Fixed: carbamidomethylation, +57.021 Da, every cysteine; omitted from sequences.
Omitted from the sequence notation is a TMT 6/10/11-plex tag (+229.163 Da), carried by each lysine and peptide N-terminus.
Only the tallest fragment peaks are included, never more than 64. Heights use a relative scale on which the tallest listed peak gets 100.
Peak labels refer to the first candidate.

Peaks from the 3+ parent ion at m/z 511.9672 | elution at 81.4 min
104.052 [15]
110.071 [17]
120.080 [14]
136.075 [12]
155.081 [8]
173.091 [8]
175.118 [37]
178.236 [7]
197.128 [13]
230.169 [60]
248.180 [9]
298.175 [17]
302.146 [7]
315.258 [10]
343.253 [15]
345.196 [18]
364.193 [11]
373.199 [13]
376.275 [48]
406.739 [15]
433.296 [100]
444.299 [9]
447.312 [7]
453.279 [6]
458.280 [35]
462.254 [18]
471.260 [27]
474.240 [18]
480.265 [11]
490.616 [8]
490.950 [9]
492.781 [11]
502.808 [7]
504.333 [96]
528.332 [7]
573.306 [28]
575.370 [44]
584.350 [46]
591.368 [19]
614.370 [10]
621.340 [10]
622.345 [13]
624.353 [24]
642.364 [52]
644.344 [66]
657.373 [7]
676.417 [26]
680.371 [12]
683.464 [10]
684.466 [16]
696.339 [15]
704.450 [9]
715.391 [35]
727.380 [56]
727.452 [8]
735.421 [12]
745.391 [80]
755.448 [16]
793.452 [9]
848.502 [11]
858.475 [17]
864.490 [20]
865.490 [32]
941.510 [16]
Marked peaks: 376.275: y(1) | 433.296: y(2) | 504.333: y(3) | 575.370: y(4) | 676.417: y(5) | 345.196: b(1) | 474.240: b(2) | 573.306: b(3) | 644.344: b(4) | 745.391: b(5) | 858.475: b(6) | 727.380: b(5)-H2O | 941.510: b(7)-H2O | 155.081: int(AT-H2O) | 173.091: int(AT) | 230.169: whole tag
Call: N[+0.9840]EVATLTAAGK
ID confidence: very high, 99%
Elemental formula: C61[13C]8H118N14[15N]2O22; Calculated mass: 1532.8816 Da; Mass error: -1.2 ppm; Cleavages seen: 10 of 10; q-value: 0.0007; Species: Felis catus; Order taken from the database: none

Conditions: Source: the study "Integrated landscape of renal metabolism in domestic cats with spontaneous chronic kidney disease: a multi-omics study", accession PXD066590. Source organism: Felis catus. Digestion enzyme: trypsin. Acquisition instrument: Orbitrap Fusion Lumos.